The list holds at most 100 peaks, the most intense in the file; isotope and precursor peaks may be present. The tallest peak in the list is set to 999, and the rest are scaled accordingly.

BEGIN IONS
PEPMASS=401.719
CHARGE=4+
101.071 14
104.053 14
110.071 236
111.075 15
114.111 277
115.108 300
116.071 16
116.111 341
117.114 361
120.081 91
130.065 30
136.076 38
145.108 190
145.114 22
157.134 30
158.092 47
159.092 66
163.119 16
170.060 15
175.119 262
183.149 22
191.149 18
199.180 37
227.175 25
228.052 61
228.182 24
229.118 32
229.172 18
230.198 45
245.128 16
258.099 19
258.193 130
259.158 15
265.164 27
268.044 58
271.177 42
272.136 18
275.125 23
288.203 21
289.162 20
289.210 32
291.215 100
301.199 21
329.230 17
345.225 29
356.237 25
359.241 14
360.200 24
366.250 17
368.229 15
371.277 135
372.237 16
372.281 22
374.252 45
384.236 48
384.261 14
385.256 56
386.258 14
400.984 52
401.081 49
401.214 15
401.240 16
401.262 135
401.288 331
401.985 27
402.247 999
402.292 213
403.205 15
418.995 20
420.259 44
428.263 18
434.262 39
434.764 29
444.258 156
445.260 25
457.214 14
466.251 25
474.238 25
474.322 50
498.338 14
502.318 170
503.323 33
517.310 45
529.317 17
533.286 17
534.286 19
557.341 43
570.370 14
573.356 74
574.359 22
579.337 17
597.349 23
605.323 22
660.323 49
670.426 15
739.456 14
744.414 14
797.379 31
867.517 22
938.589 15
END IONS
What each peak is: {"110.071": "immonium H", "111.075": "immonium H isotope", "114.111": "tag reporter", "115.108": "tag reporter", "116.111": "tag reporter", "117.114": "tag reporter", "145.108": "intact tag", "158.092": "y1-NH3+", "159.092": "immonium W", "175.119": "y1+", "230.198": "a1+", "258.193": "b1+", "272.136": "y2-NH3+", "289.162": "y2+", "329.230": "b2+", "360.200": "y3+", "444.258": "b3+", "445.260": "b3+ isotope", "457.214": "y4-NH3+", "474.238": "y4+", "557.341": "b4+", "660.323": "y5+", "670.426": "b5+", "797.379": "y6+"}
Proposed peptides: {"(+144.10)-LADIIHHWNANR": "very strong, 99%"}
Cleavages seen: 11 of 11
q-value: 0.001
Neutral mass: 1602.847 Da
Order not shown by the fragments: none

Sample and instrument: Sample: Mus musculus. Sample conditions: material: sperm; itraq mix: Cmtm4 knockout and wild type. Digestion was done with trypsin. For these measurements the instrument was Q Exactive.